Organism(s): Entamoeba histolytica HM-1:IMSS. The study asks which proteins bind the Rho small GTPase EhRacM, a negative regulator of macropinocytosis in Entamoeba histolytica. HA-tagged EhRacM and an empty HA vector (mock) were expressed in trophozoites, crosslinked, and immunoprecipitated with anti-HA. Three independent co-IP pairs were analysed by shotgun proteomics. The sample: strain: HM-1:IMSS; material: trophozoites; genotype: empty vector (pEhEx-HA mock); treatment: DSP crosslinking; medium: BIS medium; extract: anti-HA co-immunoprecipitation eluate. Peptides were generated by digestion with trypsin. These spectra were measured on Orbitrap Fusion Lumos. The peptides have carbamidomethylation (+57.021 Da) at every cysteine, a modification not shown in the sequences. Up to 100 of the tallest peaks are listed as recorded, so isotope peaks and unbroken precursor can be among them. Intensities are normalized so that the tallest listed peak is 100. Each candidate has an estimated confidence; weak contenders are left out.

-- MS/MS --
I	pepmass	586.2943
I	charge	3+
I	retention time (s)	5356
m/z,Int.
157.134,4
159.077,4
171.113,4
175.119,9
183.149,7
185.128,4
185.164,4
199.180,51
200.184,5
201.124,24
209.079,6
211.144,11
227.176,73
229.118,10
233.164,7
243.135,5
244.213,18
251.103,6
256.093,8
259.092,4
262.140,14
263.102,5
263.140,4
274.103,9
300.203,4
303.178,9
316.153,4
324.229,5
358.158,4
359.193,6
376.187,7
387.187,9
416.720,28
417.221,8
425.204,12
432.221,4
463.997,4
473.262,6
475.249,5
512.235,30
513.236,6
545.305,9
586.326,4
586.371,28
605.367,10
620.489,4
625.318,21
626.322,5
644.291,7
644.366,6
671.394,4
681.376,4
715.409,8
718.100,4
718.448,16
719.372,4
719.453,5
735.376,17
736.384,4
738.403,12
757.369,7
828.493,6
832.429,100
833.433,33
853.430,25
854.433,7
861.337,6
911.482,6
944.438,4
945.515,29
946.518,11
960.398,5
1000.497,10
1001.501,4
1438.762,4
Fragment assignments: b2 (159.077) | b3-H2O (256.093) | y2 (262.140) | y2 13C (263.140) | b3 (274.103) | int SDI (316.153) | int DIE (358.158) | a4 (359.193) | int LFD (376.187) | b4 (387.187) | y3 (425.204) | y4 (512.235) | y4 13C (513.236) | y5 (625.318) | y5 13C (626.322) | b6 (644.291) | y6 (738.403) | b7 (757.369) | y7 (853.430) | y7 13C (854.433) | y8 (1000.497) | y8 13C (1001.501)
Potential peptides:
1. ASDIEQLFDLISYDK (0.99)
Mods: none; Calculated mass: 1755.8567 Da; Error: +2.5 ppm; Matched intensity: 25%; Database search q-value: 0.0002; Protein: Aminopeptidase (EHI_008380, C4M0L4); Order not fixed by the main ion series: A1-S2, E5-Q6, D14-K15